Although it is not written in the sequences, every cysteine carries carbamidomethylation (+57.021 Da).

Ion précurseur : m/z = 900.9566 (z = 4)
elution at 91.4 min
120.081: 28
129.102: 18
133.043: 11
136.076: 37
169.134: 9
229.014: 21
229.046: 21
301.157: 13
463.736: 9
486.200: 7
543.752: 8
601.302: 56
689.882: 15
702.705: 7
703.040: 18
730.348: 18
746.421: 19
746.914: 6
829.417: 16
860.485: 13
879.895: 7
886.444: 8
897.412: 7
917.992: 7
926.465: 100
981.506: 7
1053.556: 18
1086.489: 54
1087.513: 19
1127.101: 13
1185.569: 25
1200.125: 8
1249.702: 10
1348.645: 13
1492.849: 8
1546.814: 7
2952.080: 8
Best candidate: KLSSIKSQTIYEIIDNSQGFYVCPVEPQNRS (90%)
Mods: only the fixed ones
Monoisotopic mass: 3599.7930 Da
Share of listed intensity explained: 77%
Bonds covered: 12 of 30
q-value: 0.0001
Protein's organism: Homo sapiens
Order not fixed by the main ion series: K1-Y11, I14-D15, N16-G19, P27-S31
Identified fragments: y8 926.465, y5 601.302, y9 1086.489, immonium Y 136.076, immonium F 120.081, y10 1185.569, b13++ 746.421, b19++ 1053.556, b19+++ isotope 703.040, y6 730.348, y7 829.417, b12++ 689.882, y5++ 301.157, b15++ 860.485, y11 1348.645, b20++ 1127.101, immonium C(cam) 133.043, b11 1249.702, y8++ 463.736, b21-NH3++ 1200.125, y9++ 543.752, b19+++ 702.705, internal CPVE 486.200

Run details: Species of origin: Homo sapiens. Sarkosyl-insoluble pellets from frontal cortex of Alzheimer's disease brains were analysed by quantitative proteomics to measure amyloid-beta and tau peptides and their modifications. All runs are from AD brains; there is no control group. Experimental condition: material: frontal cortex; clinical group: Alzheimer's disease. Proteins were cut into peptides with Lys-N. Spectra were recorded on Orbitrap Eclipse using HCD fragmentation.